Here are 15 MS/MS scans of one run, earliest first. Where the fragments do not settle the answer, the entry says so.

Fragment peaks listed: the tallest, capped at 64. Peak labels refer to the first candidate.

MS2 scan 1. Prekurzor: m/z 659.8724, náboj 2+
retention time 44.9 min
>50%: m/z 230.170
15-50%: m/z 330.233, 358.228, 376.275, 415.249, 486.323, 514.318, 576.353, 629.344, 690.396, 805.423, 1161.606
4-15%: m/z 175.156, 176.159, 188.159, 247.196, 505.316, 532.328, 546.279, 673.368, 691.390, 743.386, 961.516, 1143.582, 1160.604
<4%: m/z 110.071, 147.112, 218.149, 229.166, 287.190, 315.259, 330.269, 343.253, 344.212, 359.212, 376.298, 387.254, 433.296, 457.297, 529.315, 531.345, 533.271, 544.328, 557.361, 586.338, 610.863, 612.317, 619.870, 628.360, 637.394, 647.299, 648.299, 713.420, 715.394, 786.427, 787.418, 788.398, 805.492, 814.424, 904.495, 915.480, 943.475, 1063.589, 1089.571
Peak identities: y1 +K[TMT6plex] at 376.275, y2 +E at 505.316, y3 +A at 576.353, y4 +N at 690.396, y5 +N[Deamidated] at 805.423, y6 +V at 904.495, y7 +G at 961.516, b1 +[TMT6plex]-Q at 358.228, b2 +G at 415.249, b3 +V at 514.318, b4 +N[Deamidated] at 629.344, b5 +N at 743.386, b6 +A at 814.424, y4-NH3 at 673.368, y5-H2O at 787.418, y5-NH3 at 788.398, b4-NH3 at 612.317, a1 at 330.233, a2 at 387.254, a3 at 486.323, a5 at 715.394, a6 at 786.427, intact tag at 230.170
Best match: [TMT6plex]-QGVN[Deamidated]NAEK[TMT6plex], 99%
Monoisotopic mass: 1317.7294 Da | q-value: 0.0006 | Neutral mass: 1317.730 Da | Order not fixed by the main ion series: none

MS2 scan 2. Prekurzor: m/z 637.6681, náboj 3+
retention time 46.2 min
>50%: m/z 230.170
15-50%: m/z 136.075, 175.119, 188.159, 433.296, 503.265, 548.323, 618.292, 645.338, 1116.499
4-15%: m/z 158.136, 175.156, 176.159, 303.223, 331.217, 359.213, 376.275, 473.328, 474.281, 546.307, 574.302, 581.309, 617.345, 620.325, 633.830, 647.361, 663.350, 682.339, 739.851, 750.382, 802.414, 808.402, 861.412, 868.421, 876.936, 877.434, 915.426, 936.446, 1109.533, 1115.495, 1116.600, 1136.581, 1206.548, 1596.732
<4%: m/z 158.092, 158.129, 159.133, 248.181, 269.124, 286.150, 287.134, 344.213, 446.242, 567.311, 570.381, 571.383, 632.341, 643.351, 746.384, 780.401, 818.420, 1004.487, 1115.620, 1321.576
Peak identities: y1 +K[TMT6plex] at 376.275, y2 +G at 433.296, y3 +D at 548.323, y4 +N[Deamidated] at 663.350, y5 +S at 750.382, y7 +GE at 936.446, y8^2+ +K[TMT6plex] at 647.361, b1 +[TMT6plex]-T at 331.217, b3 +GD at 503.265, b4 +D at 618.292, b7^2+ +K[TMT6plex]GE at 581.309, b9^2+ +SN[Deamidated] at 682.339, b10^2+ +D at 739.851, y4-H2O at 645.338, y6-H2O at 861.412, a1 at 303.223, intact tag at 230.170
Best match: [TMT6plex]-TGDDK[TMT6plex]GESN[Deamidated]DGK[TMT6plex], 99%
Monoisotopic mass: 1909.9838 Da | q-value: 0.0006 | Neutral mass: 1909.982 Da | Order not fixed by the main ion series: G2-D3, G6-E7

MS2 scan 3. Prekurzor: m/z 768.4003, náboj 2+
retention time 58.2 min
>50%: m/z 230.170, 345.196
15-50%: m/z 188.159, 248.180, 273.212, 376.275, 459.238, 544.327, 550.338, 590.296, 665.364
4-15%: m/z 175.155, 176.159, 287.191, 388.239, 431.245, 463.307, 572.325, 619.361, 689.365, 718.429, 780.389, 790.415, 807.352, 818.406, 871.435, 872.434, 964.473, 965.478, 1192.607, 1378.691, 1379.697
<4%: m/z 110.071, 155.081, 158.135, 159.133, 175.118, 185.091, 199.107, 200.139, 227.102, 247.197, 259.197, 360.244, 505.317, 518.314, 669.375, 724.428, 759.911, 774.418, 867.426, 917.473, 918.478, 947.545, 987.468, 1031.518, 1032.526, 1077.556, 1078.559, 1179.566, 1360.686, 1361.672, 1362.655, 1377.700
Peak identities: y1 +K[TMT6plex] at 376.275, y2 +S at 463.307, y3 +S at 550.338, y4 +D at 665.364, y5 +N[Deamidated] at 780.389, y6 +S at 867.426, y7 +P at 964.473, y8 +L at 1077.556, b1 +[TMT6plex]-N[Deamidated] at 345.196, b2 +N at 459.238, b3 +L at 572.325, b4 +P at 669.375, b6 +SN[Deamidated] at 871.435, a2 at 431.245, a3 at 544.327, internal-PS at 185.091, intact tag at 230.170, y8 isotope at 1078.559
Best match: [TMT6plex]-N[Deamidated]NLPSN[Deamidated]DSSK[TMT6plex], 98%
Monoisotopic mass: 1534.7881 Da | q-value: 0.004 | Neutral mass: 1534.786 Da | Order not fixed by the main ion series: none

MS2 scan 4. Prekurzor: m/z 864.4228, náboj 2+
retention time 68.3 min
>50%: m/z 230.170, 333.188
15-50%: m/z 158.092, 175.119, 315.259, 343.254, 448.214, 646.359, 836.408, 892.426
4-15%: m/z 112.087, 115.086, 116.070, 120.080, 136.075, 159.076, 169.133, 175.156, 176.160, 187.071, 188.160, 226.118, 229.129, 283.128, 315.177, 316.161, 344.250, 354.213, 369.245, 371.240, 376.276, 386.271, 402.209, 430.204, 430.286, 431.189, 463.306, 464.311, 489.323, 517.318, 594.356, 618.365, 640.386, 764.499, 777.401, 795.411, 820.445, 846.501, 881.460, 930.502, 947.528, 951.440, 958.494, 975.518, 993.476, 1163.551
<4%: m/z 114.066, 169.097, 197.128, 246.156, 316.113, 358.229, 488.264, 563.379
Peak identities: y1 +R at 175.119, y2 +A at 246.156, y3 +S at 333.188, y4 +N[Deamidated] at 448.214, y8 at 836.408, y9 +N[Deamidated] at 951.440, b1 +[TMT6plex]-L at 343.254, b2 +S at 430.286, b3 +S at 517.318, b4 +E at 646.359, b5 +M at 777.401, b6 +N[Deamidated] at 892.426, b7 +T at 993.476, y1-NH3 at 158.092, y2-NH3 at 229.129, y3-H2O at 315.177, y3-NH3 at 316.161, y4-H2O at 430.204, y4-NH3 at 431.189, b9-H2O at 1163.551, a1 at 315.259, a3 at 489.323, a4 at 618.365, internal-SA at 159.076, immonium R-NH3 at 112.087, intact tag at 230.170
Best match: [TMT6plex]-LSSEMN[Deamidated]TSTVN[Deamidated]SAR, 99%
Monoisotopic mass: 1726.8246 Da | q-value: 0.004 | Neutral mass: 1726.831 Da | Order not fixed by the main ion series: S8-V10

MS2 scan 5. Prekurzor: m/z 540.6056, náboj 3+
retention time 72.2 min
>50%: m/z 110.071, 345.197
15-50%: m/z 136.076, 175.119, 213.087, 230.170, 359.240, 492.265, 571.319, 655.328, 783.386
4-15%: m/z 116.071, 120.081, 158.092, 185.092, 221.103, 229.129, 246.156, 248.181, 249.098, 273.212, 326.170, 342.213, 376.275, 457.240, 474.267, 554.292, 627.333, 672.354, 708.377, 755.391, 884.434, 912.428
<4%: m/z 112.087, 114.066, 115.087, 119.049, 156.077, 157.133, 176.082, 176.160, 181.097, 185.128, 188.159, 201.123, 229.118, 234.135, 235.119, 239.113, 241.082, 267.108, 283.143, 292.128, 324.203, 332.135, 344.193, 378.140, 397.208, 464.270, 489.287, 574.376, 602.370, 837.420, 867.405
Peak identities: y1 +R at 175.119, y2 +A at 246.156, y3 +L at 359.240, y4 +D at 474.267, y5 +P at 571.319, y6 +H at 708.377, y7 +E at 837.420, b1 +[TMT6plex]-N[Deamidated] at 345.197, b2 +F at 492.265, b3 +Y at 655.328, b4 +Q at 783.386, b5 +E at 912.428, y1-NH3 at 158.092, y2-NH3 at 229.129, y3-NH3 at 342.213, y4-NH3 at 457.240, y5-NH3 at 554.292, a2 at 464.270, a3 at 627.333, a4 at 755.391, a5 at 884.434, internal-LA-CO at 157.133, internal-PD-CO at 185.092, internal-LA at 185.128, internal-DL-CO at 201.123, internal-PD at 213.087, internal-DL at 229.118, internal-HP at 235.119, internal-EH-CO at 239.113, internal-EH-H2O at 249.098, internal-EH at 267.108, internal-YQ at 292.128, internal-PDL at 326.170, internal-PDLA at 397.208, immonium H at 110.071, immonium R-NH3 at 112.087, immonium F at 120.081, immonium Y at 136.076, intact tag at 230.170
Best match: [TMT6plex]-N[Deamidated]FYQEHPDLAR, 99%
Monoisotopic mass: 1618.7943 Da | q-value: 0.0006 | Neutral mass: 1618.795 Da | Order not fixed by the main ion series: none

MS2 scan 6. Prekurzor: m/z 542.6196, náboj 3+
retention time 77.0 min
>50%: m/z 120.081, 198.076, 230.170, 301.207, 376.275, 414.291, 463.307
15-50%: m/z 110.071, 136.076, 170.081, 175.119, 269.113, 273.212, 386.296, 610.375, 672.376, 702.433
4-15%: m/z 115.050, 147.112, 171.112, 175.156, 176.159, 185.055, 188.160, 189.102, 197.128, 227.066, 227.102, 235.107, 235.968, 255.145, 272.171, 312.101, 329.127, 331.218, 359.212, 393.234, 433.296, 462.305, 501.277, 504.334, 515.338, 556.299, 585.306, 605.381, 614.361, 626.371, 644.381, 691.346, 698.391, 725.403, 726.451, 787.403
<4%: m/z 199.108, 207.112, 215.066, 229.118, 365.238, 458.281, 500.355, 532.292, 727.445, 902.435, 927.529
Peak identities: y1 +K[TMT6plex] at 376.275, y2 +S at 463.307, y3 +F at 610.375, y4 +N[Deamidated] at 725.403, b1 +[TMT6plex]-A at 301.207, b2 +I at 414.291, b4 +EE at 672.376, b5 +N[Deamidated] at 787.403, a1 at 273.212, a2 at 386.296, a3 at 515.338, a4 at 644.381, internal-FS-CO at 207.112, internal-FS at 235.107, immonium F at 120.081, intact tag at 230.170
Best match: [TMT6plex]-AIEEN[Deamidated]NN[Deamidated]FSK[TMT6plex], 55% / [TMT6plex]-ALEEN[Deamidated]NN[Deamidated]FSK[TMT6plex], 30% / [TMT6plex]-AIEEN[Deamidated]N[Deamidated]NFSK[TMT6plex], 15%
Neutral mass: 1624.837 Da

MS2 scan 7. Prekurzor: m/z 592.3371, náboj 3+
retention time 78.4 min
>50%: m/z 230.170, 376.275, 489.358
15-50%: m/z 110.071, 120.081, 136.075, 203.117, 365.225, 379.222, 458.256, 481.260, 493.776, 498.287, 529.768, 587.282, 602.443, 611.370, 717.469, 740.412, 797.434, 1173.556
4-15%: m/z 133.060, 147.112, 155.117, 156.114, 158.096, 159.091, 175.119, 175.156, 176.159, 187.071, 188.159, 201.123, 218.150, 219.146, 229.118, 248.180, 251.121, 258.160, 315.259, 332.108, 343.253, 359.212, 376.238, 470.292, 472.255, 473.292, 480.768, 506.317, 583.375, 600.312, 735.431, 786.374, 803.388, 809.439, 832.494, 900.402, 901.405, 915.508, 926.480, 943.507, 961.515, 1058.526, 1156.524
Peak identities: y1 +K[TMT6plex] at 376.275, y2 +L at 489.358, y3 +L at 602.443, y4 +D at 717.469, y5 +N[Deamidated] at 832.494, b1 +[TMT6plex]-E at 359.212, b2^2+ +R at 258.160, b4^2+ +LE at 379.222, b6 +GE at 943.507, b6^2+ at 472.255, b7 +N[Deamidated] at 1058.526, b7^2+ at 529.768, b8 +D at 1173.556, b8^2+ at 587.282, b2-NH3 at 498.287, b3-NH3 at 611.370, b4-NH3 at 740.412, b5-NH3 at 797.434, b6-NH3 at 926.480, b8-NH3 at 1156.524, a6 at 915.508, internal-EG at 187.071, internal-DL-CO at 201.123, internal-DL at 229.118, intact tag at 230.170
Best match: [TMT6plex]-ERLEGEN[Deamidated]DLLK[TMT6plex], 99%
Monoisotopic mass: 1773.9878 Da | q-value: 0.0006 | Neutral mass: 1773.989 Da | Order not fixed by the main ion series: L3-E4, G5-E6

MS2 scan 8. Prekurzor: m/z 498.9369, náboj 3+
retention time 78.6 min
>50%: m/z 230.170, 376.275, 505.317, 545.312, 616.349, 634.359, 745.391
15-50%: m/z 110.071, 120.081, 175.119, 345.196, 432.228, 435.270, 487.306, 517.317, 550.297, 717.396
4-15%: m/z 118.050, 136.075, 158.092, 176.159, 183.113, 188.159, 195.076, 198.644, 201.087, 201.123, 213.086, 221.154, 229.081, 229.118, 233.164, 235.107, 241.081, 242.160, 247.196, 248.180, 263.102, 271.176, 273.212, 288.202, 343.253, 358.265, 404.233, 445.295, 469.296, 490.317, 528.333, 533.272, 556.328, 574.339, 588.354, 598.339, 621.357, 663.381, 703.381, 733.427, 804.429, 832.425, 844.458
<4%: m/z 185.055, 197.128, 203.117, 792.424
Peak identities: y1 +R at 175.119, y2 +L at 288.202, y3 +F at 435.270, y4 +D at 550.297, y5 +I at 663.381, y6 +E at 792.424, b2 +K[TMT6plex]S at 445.295, b3 +E at 574.339, b4 +E at 703.381, b5 +E at 832.425, y1-NH3 at 158.092, y2-NH3 at 271.176, y4-NH3 at 533.272, b3-H2O at 556.328, a5 at 804.429, immonium F at 120.081, intact tag at 230.170
Best match: K[TMT6plex]SEEEIDFLR, 95%
Monoisotopic mass: 1493.7929 Da | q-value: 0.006 | Neutral mass: 1493.789 Da | Order not fixed by the main ion series: K1-S2

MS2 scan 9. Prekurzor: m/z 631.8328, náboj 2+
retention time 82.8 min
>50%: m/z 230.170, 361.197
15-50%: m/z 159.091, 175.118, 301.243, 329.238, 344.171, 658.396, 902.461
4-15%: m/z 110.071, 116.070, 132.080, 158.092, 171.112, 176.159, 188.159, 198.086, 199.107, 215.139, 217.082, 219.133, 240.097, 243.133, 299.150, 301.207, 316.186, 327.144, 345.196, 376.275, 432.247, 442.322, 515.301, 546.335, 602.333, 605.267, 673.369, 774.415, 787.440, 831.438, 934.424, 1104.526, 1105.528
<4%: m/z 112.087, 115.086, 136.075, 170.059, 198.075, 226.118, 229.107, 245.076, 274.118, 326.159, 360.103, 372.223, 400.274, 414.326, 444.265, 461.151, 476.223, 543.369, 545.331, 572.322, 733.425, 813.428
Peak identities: y1 +R at 175.118, y2 +W at 361.197, y3 +N[Deamidated] at 476.223, y4 +E at 605.267, y7 +ITD at 934.424, b1 +[TMT6plex]-V at 329.238, b2 +I at 442.322, b3 +T at 543.369, b4 +D at 658.396, b5 +E at 787.440, b6 +N[Deamidated] at 902.461, y1-NH3 at 158.092, y2-NH3 at 344.171, a1 at 301.243, a2 at 414.326, internal-IT at 215.139, internal-TD at 217.082, internal-DE at 245.076, internal-DEN[Deamidated] at 360.103, internal-TDEN[Deamidated] at 461.151, immonium R-NH3 at 112.087, immonium W at 159.091, intact tag at 230.170
Best match: [TMT6plex]-VITDEN[Deamidated]WR, 99%
Monoisotopic mass: 1261.6506 Da | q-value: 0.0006 | Neutral mass: 1261.651 Da | Order not fixed by the main ion series: none

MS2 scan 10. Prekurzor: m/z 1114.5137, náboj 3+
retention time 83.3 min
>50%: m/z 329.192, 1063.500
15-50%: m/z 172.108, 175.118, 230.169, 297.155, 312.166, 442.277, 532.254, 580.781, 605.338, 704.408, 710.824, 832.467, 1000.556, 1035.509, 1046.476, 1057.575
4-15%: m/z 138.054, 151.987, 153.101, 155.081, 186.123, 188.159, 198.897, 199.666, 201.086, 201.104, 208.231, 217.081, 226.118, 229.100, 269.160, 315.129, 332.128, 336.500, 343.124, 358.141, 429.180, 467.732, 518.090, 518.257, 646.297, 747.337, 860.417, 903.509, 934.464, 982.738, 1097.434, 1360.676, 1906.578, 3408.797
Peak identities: y1 +R at 175.118, y3 +PG at 329.192, y4 +L at 442.277, y5 +Y at 605.338, y6 +V at 704.408, y7 +Q at 832.467, y8 +A at 903.509, y9 +P at 1000.556, y10 +G at 1057.575, y13 +SSE at 1360.676, b6 at 934.464, b6^2+ at 467.732, b7 +E at 1063.500, b7^2+ at 532.254, b8^2+ +P at 580.781, b9^2+ +M at 646.297, b10^2+ +E at 710.824, y3-NH3 at 312.166, b5-NH3 at 860.417, b7-NH3 at 1046.476, a7 at 1035.509, internal-GP at 155.081, internal-EA at 201.086, internal-PM-CO at 201.104, internal-ES at 217.081, internal-GPA at 226.118, internal-PM at 229.100, internal-PAQ at 297.155, internal-MEA at 332.128, internal-EPM at 358.141, internal-PMEA at 429.180, intact tag at 230.169
Best match: [TMT6plex]-RTC[Carbamidomethyl]ETGEPMEAESGDTSSEGPAQVYLPGR as its M+1 isotope, 99%
Monoisotopic mass: 3339.5186 Da | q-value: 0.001 | Neutral mass: 3340.519 Da (M+1 peak) | Order not fixed by the main ion series: R1-G6, A11-T16, S17-E19, P27-G28

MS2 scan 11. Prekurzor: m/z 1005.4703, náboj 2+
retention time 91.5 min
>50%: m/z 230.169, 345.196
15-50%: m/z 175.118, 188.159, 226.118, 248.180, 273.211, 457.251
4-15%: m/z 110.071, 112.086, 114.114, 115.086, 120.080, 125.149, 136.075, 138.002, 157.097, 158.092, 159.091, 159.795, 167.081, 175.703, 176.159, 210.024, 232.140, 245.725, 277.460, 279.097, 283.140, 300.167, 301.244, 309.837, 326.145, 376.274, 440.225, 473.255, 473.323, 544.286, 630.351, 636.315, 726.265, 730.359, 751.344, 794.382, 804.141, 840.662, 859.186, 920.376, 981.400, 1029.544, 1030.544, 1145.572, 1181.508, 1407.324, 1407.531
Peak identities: y1 +R at 175.118, y2 +G at 232.140, y4 +PQ at 457.251, y5 +S at 544.286, y6 +W at 730.359, y9 +VTV at 1029.544, b1 +[TMT6plex]-N[Deamidated] at 345.196, b2 +Q at 473.255, b3 +Y at 636.315, b4 +D at 751.344, b6 +N[Deamidated]D at 981.400, b8 +VT at 1181.508, y1-NH3 at 158.092, y4-NH3 at 440.225, internal-PQ at 226.118, internal-YD at 279.097, internal-PQG at 283.140, immonium R-NH3 at 112.086, immonium Y at 136.075, immonium W at 159.091, intact tag at 230.169
Best match: [TMT6plex]-N[Deamidated]QYDN[Deamidated]DVTVWSPQGR, 99%
Monoisotopic mass: 2008.9329 Da | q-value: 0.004 | Neutral mass: 2008.926 Da | Order not fixed by the main ion series: N5-D6, V7-T8, P12-Q13

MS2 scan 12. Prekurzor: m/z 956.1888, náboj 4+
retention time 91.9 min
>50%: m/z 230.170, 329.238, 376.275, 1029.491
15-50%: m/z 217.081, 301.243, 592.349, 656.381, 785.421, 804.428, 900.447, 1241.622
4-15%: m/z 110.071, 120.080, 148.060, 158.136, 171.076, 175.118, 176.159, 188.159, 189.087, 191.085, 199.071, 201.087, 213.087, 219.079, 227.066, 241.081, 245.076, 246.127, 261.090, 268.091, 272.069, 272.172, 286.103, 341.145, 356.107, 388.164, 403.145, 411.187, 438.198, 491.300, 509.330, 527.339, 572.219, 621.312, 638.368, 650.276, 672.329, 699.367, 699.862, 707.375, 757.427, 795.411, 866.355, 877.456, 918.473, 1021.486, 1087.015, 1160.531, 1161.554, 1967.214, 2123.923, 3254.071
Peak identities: y1 +K[TMT6plex] at 376.275, y2 +D at 491.300, y3 +T at 592.349, y4 +D at 707.375, y5 +P at 804.428, y6 +N at 918.473, y9 +PPE at 1241.622, y9^2+ at 621.312, y10^2+ +R at 699.367, y15^2+ at 1021.486, y16^2+ +M at 1087.015, b1 +[TMT6plex]-V at 329.238, b3 +PT at 527.339, b4 +E at 656.381, b5 +E at 785.421, b6 +N[Deamidated] at 900.447, b7 +E at 1029.491, b8 +M at 1160.531, b3-H2O at 509.330, b4-H2O at 638.368, a1 at 301.243, a5 at 757.427, internal-SE-CO at 189.087, internal-MS-CO at 191.085, internal-SE-H2O at 199.071, internal-EA at 201.087, internal-PD at 213.087, internal-SE at 217.081, internal-MS at 219.079, internal-EN[Deamidated]-H2O at 227.066, internal-EN[Deamidated] at 245.076, internal-EM at 261.090, internal-PEN at 341.145, internal-C[Carbamidomethyl]LN at 388.164, internal-SEAD at 403.145, internal-PPEN at 438.198, internal-PTEEN[Deamidated] at 572.219, internal-PPENPD at 650.276, intact tag at 230.170, y10^2+ isotope at 699.862
Best match: [TMT6plex]-VPTEEN[Deamidated]EMSSEADMEC[Carbamidomethyl]LNQRPPENPDTDK[TMT6plex], 99%
Monoisotopic mass: 3820.7119 Da | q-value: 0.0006 | Neutral mass: 3820.726 Da | Order not fixed by the main ion series: P2-T3, S9-D13, E15-Q19, P21-E23

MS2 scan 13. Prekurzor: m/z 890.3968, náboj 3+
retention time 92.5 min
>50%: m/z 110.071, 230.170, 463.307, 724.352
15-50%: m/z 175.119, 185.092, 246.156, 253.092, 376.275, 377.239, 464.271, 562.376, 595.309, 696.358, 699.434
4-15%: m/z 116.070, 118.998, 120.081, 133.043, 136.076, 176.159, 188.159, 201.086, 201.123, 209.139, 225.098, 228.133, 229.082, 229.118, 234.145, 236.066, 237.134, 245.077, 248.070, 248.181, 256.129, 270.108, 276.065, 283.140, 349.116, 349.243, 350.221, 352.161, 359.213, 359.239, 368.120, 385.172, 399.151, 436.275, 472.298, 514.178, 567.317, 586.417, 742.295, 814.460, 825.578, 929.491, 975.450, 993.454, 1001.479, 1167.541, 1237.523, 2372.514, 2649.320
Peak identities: y1 +K[TMT6plex] at 376.275, y2 +S at 463.307, y3 +V at 562.376, y4 +H at 699.434, y4^2+ at 350.221, y5 +D at 814.460, y6 +N[Deamidated] at 929.491, b1 +[TMT6plex]-F at 377.239, b2 +S at 464.271, b3 +M at 595.309, b4 +E at 724.352, b7 +PGD at 993.454, b9 +ED at 1237.523, b7-H2O at 975.450, a1 at 349.243, a2 at 436.275, a3 at 567.317, a4 at 696.358, internal-DL-CO at 201.123, internal-HV-CO at 209.139, internal-DH-CO at 225.098, internal-DL at 229.118, internal-HV at 237.134, internal-DE at 245.077, internal-DC[Carbamidomethyl]-CO at 248.070, internal-DH at 253.092, internal-PGD at 270.108, internal-DC[Carbamidomethyl] at 276.065, internal-DHV at 352.161, internal-N[Deamidated]DH at 368.120, internal-EPGD at 399.151, internal-PGDED at 514.178, immonium H at 110.071, immonium F at 120.081, immonium C(cam) at 133.043, intact tag at 230.170
Best match: [TMT6plex]-FSMEPGDEDLDC[Carbamidomethyl]DN[Deamidated]DHVSK[TMT6plex], 90%
Monoisotopic mass: 2668.1675 Da | Neutral mass: 2668.169 Da | Order not fixed by the main ion series: P5-D7, E8-D9, L10-D13

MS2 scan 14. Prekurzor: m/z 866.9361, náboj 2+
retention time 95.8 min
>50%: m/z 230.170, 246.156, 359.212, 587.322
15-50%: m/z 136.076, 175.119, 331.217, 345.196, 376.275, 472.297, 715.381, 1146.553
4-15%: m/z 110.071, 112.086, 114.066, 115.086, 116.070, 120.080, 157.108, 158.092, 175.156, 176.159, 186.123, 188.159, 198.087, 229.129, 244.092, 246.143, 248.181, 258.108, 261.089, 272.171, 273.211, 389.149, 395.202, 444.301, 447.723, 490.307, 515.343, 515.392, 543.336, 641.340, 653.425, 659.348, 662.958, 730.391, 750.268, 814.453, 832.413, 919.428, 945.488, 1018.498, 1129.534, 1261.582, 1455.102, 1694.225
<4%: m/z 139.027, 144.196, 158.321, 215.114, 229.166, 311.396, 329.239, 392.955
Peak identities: y1 +R at 175.119, y2 +A at 246.156, y6 at 659.348, y8 +ME at 919.428, y9 +V at 1018.498, y10 +Q at 1146.553, y11 +N[Deamidated] at 1261.582, b1 +[TMT6plex]-E at 359.212, b2 +L at 472.297, b3 +N[Deamidated] at 587.322, b4 +Q at 715.381, b5 +V at 814.453, b6 +M at 945.488, y1-H2O at 157.108, y1-NH3 at 158.092, y2-NH3 at 229.129, y6-H2O at 641.340, y10-NH3 at 1129.534, a1 at 331.217, a2 at 444.301, internal-N[Deamidated]Q at 244.092, internal-EQ at 258.108, internal-ME at 261.089, internal-MEQ at 389.149, immonium R-NH3 at 112.086, intact tag at 230.170
Best match: [TMT6plex]-ELN[Deamidated]QVMEQLGDAR, 90%
Monoisotopic mass: 1731.8664 Da | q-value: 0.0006 | Neutral mass: 1731.858 Da | Order not fixed by the main ion series: Q8-D11

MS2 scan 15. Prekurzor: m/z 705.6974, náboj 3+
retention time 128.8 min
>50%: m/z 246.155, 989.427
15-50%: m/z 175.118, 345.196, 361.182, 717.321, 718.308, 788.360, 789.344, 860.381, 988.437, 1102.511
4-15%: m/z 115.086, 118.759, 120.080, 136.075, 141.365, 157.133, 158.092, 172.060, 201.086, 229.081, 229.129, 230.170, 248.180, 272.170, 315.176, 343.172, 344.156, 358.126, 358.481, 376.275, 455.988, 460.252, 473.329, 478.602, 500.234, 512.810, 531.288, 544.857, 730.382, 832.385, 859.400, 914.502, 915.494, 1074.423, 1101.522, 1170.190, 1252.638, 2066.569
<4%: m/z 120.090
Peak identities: y1 +R at 175.118, y2 +A at 246.155, y3 +N[Deamidated] at 361.182, y4 +V at 460.252, y5 +A at 531.288, y7 +AQ at 730.382, y9 +AL at 914.502, b1 +[TMT6plex]-N[Deamidated] at 345.196, b4 +EED at 718.308, b5 +A at 789.344, b6 +A at 860.381, b7 +E at 989.427, b8 +L at 1102.511, y1-NH3 at 158.092, y2-NH3 at 229.129, y3-H2O at 343.172, y3-NH3 at 344.156, a6 at 832.385, internal-AE at 201.086, intact tag at 230.170
Best match: [TMT6plex]-N[Deamidated]EEDAAELVALAQAVN[Deamidated]AR, 99%
Monoisotopic mass: 2114.0694 Da | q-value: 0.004 | Neutral mass: 2114.070 Da | Order not fixed by the main ion series: E2-D4, A10-L11, A12-Q13

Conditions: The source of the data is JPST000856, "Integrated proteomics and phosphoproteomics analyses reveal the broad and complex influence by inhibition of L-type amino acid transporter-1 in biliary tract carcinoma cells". Species of origin: Homo sapiens. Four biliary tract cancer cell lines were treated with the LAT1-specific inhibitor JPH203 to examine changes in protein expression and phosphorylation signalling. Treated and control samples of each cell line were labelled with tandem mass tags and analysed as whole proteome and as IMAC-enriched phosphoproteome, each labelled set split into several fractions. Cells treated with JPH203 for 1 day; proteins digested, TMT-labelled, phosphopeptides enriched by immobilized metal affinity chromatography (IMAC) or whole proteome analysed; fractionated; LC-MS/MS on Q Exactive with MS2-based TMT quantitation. The sample: strain: KKU-100; material: biliary tract cancer cells; extract: whole proteome. Proteins were proteolysed with trypsin. Note that the instrument was Q Exactive.